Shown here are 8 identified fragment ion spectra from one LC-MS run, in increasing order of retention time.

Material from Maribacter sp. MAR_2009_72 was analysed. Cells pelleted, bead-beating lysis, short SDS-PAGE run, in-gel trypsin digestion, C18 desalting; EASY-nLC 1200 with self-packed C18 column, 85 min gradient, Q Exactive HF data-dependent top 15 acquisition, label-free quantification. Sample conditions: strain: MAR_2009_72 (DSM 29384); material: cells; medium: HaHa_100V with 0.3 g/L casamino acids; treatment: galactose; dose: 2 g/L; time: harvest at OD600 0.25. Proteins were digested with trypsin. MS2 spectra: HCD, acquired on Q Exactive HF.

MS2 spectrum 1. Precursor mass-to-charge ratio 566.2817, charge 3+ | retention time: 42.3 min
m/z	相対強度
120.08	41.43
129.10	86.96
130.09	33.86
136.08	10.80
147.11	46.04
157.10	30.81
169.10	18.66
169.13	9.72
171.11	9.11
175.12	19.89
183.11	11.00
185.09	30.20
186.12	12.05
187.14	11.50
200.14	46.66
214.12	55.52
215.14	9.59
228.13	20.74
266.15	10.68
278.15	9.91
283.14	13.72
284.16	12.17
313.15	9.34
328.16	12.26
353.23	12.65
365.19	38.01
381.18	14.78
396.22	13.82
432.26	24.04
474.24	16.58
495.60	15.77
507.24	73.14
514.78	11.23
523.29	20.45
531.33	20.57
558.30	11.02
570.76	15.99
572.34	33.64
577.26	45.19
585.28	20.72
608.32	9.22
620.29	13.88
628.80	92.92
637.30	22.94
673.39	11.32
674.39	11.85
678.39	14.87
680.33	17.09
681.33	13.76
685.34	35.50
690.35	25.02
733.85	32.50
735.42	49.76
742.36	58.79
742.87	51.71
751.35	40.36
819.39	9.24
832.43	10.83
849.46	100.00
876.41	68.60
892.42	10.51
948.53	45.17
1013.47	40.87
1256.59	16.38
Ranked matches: {"GGVNISGVHGELPDSMK": 0.99}
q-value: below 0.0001; Observed mass: 1695.823 Da; Stretches of unproven order: G1-V3, G7-V8, P13-D14
Assigned peaks: 147.11 y1, 278.15 y2, 365.19 y3, 577.26 y5, 690.35 y6, 819.39 y7, 876.41 y8, 1013.47 y9, 507.24 y9²⁺, 585.28 y11²⁺, 1256.59 y12, 628.80 y12²⁺, 685.34 y13²⁺, 742.36 y14²⁺, 214.12 b3, 328.16 b4, 129.10 y1-H2O, 130.09 y1-NH3, 620.29 y12-NH3²⁺, 733.85 y14-NH3²⁺, 186.12 a3, 157.10 internal GV, 200.14 internal NI-CO, 228.13 internal NI

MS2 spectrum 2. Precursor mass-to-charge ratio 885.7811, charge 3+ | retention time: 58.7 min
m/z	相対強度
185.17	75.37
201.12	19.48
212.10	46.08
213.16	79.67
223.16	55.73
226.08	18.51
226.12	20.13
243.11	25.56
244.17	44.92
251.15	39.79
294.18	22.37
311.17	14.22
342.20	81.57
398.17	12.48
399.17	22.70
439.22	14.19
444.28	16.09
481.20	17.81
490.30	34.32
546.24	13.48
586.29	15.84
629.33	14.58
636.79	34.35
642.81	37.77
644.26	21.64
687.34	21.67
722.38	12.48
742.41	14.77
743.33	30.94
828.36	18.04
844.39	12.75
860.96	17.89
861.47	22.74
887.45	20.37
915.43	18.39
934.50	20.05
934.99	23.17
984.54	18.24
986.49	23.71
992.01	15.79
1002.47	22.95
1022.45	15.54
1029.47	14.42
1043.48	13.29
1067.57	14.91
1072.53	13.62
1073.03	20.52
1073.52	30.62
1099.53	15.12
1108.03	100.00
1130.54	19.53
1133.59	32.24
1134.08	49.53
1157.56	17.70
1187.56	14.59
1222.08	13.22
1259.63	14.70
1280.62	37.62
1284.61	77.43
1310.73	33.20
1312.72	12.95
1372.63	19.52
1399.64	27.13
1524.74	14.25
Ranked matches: {"LVEVPYLGMEHQSSVTYGNQYLK": 0.90}
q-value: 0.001; Observed mass: 2654.321 Da; Stretches of unproven order: L1-V2, P5-E10, H11-Q12, S13-V15, T16-Y17, G18-K23
Assigned peaks: 722.38 y6, 986.49 y8, 1259.63 y11, 1524.74 y13, 1108.03 y19²⁺, 1157.56 y20²⁺, 1222.08 y21²⁺, 213.16 b2, 342.20 b3, 1099.53 y19-NH3²⁺, 185.17 a2

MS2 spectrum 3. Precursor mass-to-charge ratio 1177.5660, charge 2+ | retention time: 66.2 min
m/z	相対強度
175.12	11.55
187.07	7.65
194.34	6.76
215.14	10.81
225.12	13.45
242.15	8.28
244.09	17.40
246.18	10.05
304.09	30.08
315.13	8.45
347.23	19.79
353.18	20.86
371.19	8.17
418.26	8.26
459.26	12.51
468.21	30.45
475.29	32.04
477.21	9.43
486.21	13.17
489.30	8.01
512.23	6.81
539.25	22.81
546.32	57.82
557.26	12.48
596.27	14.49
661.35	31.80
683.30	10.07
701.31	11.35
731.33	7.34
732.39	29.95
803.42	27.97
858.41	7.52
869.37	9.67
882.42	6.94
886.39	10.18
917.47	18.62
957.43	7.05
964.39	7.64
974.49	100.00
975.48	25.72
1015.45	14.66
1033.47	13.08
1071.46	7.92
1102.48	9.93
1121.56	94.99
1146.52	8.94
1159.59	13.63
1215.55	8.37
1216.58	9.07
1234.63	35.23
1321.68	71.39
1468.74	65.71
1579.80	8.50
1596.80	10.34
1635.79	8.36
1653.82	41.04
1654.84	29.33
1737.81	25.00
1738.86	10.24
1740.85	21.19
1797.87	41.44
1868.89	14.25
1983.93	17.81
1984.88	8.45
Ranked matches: {"ELQDAGSGQFSLFGNAADAGATVK": 0.99}
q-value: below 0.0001; Observed mass: 2353.117 Da; Stretches of unproven order: E1-Q3, V23-K24
Assigned peaks: 246.18 y2, 347.23 y3, 418.26 y4, 475.29 y5, 546.32 y6, 661.35 y7, 732.39 y8, 803.42 y9, 917.47 y10, 974.49 y11, 1121.56 y12, 1234.63 y13, 1321.68 y14, 1468.74 y15, 1596.80 y16, 1653.82 y17, 1740.85 y18, 1797.87 y19, 1868.89 y20, 1983.93 y21, 371.19 b3, 486.21 b4, 557.26 b5, 701.31 b7, 886.39 b9, 1033.47 b10, 1579.80 y16-NH3, 1635.79 y17-H2O, 225.12 b2-H2O, 353.18 b3-H2O, 468.21 b4-H2O, 539.25 b5-H2O, 596.27 b6-H2O, 683.30 b7-H2O, 869.37 b9-NH3, 1015.45 b10-H2O, 1102.48 b11-H2O, 1215.55 b12-H2O, 215.14 a2, 187.07 internal DA, 242.15 internal LQ, 244.09 internal QD, 315.13 internal QDA

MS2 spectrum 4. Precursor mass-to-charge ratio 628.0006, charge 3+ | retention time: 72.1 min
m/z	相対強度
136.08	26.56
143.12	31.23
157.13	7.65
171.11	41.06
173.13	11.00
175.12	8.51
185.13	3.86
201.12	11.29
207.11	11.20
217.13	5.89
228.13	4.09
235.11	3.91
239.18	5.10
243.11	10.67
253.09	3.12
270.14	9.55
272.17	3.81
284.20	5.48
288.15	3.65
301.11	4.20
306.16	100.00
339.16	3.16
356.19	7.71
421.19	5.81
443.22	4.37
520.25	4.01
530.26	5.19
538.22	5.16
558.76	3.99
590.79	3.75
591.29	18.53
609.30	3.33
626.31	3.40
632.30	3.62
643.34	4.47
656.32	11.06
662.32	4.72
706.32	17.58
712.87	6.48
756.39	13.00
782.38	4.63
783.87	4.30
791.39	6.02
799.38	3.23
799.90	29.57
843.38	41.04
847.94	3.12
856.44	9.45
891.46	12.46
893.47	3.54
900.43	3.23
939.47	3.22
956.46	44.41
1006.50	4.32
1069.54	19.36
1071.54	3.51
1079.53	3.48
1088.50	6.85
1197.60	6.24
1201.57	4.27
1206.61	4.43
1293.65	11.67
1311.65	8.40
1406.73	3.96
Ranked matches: {"VAISSLNQIIHDAVDMR": 0.99}
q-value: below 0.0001; Observed mass: 1880.980 Da; Stretches of unproven order: V1-A2
Assigned peaks: 175.12 y1, 306.16 y2, 421.19 y3, 520.25 y4, 591.29 y5, 706.32 y6, 843.38 y7, 956.46 y8, 1069.54 y9, 1197.60 y10, 1311.65 y11, 656.32 y11²⁺, 712.87 y12²⁺, 756.39 y13²⁺, 799.90 y14²⁺, 856.44 y15²⁺, 171.11 b2, 284.20 b3, 590.79 y10-NH3²⁺, 1293.65 y11-H2O, 1406.73 y12-H2O, 791.39 y14-NH3²⁺, 143.12 a2, 157.13 internal AI-CO, 173.13 internal IS-CO, 185.13 internal AI, 201.12 internal IS, 228.13 internal LN, 243.11 internal NQ, 253.09 internal HD, 270.14 internal ISS-H2O, 288.15 internal ISS, 356.19 internal LNQ, 443.22 internal SLNQ
Likely co-fragmented peptide: YADGQVLVVHDLLGMTHEFNPR, charge 4, m/z 628.57; its peaks: 235.11 b2, 662.32 y5, 799.38 y6, 900.43 y7, 1088.50 y9

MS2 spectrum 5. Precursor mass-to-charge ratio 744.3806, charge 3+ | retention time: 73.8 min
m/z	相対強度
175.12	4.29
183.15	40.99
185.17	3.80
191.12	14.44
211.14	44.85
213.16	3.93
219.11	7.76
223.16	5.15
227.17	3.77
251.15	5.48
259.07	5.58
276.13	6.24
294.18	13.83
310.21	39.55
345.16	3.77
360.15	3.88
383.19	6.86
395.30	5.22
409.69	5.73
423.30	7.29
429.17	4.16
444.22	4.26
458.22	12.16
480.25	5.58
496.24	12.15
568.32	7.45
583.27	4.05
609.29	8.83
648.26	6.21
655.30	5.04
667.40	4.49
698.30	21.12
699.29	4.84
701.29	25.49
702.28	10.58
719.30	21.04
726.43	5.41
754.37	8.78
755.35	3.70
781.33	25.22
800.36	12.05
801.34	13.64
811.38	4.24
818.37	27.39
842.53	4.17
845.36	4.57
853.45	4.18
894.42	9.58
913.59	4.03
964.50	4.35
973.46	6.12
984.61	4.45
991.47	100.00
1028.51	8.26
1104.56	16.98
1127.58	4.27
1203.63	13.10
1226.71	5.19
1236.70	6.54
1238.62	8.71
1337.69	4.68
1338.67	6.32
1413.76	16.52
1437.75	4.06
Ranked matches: {"EM[+15.9949]LGSNAVPIVLPIGDEADFK": 0.99}
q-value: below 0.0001; Protein: Elongation factor G (fusA, A0A223V1T4); Protein positions: 164-184; Observed mass: 2230.120 Da; Stretches of unproven order: E1-N6, P9-I10, G15-D16, A18-D19, F20-K21
Assigned peaks: 294.18 y2, 480.25 y4, 609.29 y5, 781.33 y7, 894.42 y8, 991.47 y9, 496.24 y9²⁺, 1104.56 y10, 1203.63 y11, 1413.76 y13, 648.26 b6, 719.30 b7, 818.37 b8, 1028.51 b10, 1127.58 b11, 973.46 y9-H2O, 259.07 b2-H2O, 383.19 b4-CH4SO, 655.30 b7-CH4SO, 701.29 b7-H2O, 702.28 b7-NH3, 754.37 b8-CH4SO, 800.36 b8-H2O, 801.34 b8-NH3, 183.15 internal PI-CO, 185.17 internal IV-CO, 211.14 internal PI, 213.16 internal IV, 310.21 internal VPI, 423.30 internal PIVL, 583.27 internal PIGDEA

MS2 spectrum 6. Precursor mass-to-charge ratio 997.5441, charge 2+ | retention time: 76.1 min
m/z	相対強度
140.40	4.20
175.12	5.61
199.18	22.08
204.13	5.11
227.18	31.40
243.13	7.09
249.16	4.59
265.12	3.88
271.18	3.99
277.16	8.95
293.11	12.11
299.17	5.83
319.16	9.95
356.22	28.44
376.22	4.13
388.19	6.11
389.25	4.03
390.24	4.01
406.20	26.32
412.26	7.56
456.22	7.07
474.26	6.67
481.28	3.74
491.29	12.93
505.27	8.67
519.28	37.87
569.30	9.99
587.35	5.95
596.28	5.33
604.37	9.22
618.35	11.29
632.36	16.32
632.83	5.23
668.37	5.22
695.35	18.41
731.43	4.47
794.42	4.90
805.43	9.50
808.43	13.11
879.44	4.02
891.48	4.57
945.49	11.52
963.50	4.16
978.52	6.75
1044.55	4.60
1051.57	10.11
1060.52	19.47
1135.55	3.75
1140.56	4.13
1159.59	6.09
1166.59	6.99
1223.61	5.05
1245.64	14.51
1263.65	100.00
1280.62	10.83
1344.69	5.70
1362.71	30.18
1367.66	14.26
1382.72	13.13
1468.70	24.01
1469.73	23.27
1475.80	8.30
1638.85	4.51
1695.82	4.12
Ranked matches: {"ILANISPSFEIVEGLTYK": 0.90}
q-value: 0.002; Observed mass: 1993.074 Da; Stretches of unproven order: A3-N4, I5-S6, P7-F9, E10-K18
Assigned peaks: 1051.57 y9, 1382.72 y12, 227.18 b2, 412.26 b4, 199.18 a2

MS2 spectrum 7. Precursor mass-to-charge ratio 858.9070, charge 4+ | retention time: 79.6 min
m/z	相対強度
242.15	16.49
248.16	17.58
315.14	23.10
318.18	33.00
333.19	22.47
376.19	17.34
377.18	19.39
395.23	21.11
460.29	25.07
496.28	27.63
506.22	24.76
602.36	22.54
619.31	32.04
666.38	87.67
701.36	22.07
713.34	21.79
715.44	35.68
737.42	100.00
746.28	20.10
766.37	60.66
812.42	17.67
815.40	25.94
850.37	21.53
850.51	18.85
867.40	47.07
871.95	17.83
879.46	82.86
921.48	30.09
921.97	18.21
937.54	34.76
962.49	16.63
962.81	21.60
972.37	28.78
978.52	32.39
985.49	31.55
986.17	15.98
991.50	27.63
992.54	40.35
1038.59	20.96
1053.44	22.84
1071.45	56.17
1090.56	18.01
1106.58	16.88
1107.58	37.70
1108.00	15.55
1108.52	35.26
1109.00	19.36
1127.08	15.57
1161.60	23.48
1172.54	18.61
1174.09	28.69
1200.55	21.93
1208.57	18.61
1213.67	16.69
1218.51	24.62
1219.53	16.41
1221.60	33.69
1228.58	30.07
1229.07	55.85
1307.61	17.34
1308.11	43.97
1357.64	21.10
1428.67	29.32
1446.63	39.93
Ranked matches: {"EKDDEEPEVFLDPNTFSEDGTTSLAGLTFTK": 0.90}
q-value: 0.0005; Observed mass: 3431.599 Da; Stretches of unproven order: E1-E6, P7-E8, L11-D12, P13-T21, G26-L27, T30-K31
Assigned peaks: 248.16 y2, 395.23 y3, 496.28 y4, 666.38 y6, 737.42 y7, 850.51 y8, 937.54 y9, 1038.59 y10, 746.28 b6, 972.37 b8, 1071.45 b9, 1218.51 b10, 1446.63 b12, 985.49 y19-NH3²⁺, 1053.44 b9-H2O, 242.15 internal LAG, 376.19 internal EVF, 701.36 internal PEVFLD

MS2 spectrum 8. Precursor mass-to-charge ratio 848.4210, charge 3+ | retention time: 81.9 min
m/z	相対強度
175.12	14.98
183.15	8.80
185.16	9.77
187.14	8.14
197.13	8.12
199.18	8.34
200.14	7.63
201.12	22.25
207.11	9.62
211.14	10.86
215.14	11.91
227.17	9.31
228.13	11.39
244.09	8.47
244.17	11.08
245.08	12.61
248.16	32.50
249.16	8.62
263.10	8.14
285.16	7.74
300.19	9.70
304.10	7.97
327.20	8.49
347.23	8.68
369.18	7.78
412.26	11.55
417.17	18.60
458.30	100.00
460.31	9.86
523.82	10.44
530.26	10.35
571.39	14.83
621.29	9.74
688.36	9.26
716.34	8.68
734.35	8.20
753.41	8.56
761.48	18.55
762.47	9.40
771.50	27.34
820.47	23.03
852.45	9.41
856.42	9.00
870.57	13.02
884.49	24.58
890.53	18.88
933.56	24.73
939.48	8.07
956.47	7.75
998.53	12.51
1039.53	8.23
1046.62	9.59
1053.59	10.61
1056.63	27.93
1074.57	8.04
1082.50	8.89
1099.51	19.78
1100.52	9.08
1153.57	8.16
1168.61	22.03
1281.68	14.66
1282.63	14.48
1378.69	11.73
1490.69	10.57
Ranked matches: {"WGVAAEELNEYLDYESTLLVTK": 0.90}
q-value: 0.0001; Observed mass: 2542.241 Da; Stretches of unproven order: W1-L8, N9-E10, S16-L18, T21-K22
Assigned peaks: 248.16 y2, 347.23 y3, 460.31 y4, 761.48 y7, 890.53 y8, 1053.59 y9, 1168.61 y10, 1281.68 y11, 856.42 b8, 1099.51 b10, 1490.69 b13, 956.47 y16-H2O²⁺, 1082.50 b10-NH3, 228.13 internal GVA
Likely co-fragmented peptide: IAQAHSLVILVDMIGNAAYTEALNPVEFPAPK, charge 4, m/z 848.96; its peaks: 244.17 y2, 412.26 y4, 820.47 b8, 884.49 y8, 998.53 y9